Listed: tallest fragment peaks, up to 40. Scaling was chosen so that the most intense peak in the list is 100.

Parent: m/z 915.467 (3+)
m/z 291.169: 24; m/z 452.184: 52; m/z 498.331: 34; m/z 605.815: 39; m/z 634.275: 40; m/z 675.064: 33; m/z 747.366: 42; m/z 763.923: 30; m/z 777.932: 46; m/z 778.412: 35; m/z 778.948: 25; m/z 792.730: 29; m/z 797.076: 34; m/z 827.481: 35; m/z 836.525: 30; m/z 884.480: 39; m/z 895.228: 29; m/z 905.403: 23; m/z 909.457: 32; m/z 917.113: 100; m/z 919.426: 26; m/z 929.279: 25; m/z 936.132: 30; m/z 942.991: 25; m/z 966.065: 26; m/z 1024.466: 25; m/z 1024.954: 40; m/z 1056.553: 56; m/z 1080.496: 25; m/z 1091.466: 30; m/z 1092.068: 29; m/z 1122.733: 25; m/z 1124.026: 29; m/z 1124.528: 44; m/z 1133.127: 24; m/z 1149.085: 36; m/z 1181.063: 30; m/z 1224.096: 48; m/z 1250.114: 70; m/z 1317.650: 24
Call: ALLSLAKGDRSEELAVNDDLADSDAR (0.90)
Mods: none
Chemical formula: C113H190N34O45
Calculated monoisotopic mass: 2743.3624 Da
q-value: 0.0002
Stretches of unproven order: A1-L3, S4-L5, A6-K7, G8-A15, A21-D22, S23-D24, A25-R26
Marked peaks:
  1250.114 b24^2
  1224.096 y23^2
  777.932 b15^2
  1124.528 y21^2 M+1
  747.366 y7
  634.275 y6
  884.480 b17^2
  1149.085 b22^2
  498.331 b5
  909.457 parent-H2O^3
  1091.466 y10
  1124.026 y21^2
  1024.466 y19^2

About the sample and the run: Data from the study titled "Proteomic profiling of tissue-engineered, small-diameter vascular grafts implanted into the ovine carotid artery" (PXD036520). This sample is of Ovis aries origin. Digestion of the proteins employed trypsin. Analysis was carried out on timsTOF Pro.